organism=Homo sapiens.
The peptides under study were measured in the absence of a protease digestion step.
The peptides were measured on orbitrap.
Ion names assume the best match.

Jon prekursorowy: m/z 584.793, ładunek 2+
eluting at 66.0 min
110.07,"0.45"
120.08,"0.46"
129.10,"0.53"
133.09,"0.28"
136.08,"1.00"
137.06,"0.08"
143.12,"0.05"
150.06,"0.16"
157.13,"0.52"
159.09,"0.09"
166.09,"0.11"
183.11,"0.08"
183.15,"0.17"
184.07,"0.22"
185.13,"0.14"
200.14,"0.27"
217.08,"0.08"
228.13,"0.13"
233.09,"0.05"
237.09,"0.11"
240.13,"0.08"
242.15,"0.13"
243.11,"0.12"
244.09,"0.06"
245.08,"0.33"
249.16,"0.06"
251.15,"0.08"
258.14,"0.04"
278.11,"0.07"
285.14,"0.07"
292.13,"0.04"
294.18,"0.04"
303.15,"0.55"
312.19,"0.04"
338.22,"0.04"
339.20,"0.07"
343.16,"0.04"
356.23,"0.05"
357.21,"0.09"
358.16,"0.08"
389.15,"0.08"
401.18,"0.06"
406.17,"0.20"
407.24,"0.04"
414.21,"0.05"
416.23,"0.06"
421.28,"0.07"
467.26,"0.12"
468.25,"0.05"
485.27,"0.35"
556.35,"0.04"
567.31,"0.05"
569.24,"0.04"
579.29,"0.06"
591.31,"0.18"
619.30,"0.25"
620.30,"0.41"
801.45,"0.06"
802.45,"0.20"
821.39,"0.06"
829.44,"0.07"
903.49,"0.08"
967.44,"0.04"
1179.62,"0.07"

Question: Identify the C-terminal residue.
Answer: Phenylalanine, F.

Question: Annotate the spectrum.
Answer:
* 166.09 = y1 +F
* 303.15 = y2 +H
* 416.23 = y3 +I
* 579.29 = y4 +Y
* 821.39 = y6 +NQ
* 185.13 = b2 +AL
* 285.14 = y2-H2O
* 967.44 = y7-NH3
* 157.13 = a2
* 406.17 = internal YNQ
* 414.21 = internal YIH
* 569.24 = internal YNQY
* 110.07 = H immonium
* 120.08 = F immonium
* 136.08 = Y immonium

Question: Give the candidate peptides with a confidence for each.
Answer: ALYNQYIHF, probability 0.99

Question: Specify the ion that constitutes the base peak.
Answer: The ion Y immonium gives the peak at m/z 136.08; it corresponds to the immonium ion of tyrosine.

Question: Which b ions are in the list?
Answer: b2.

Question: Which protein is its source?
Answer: Microtubule-actin cross-linking factor 1, isoforms 1/2/3/4/5 (MACF1, Q9UPN3), residues 351 to 359.

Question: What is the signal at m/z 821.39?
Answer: Identity of m/z 821.39: y6 - the last 6 residues (NQYIHF), charge 1+.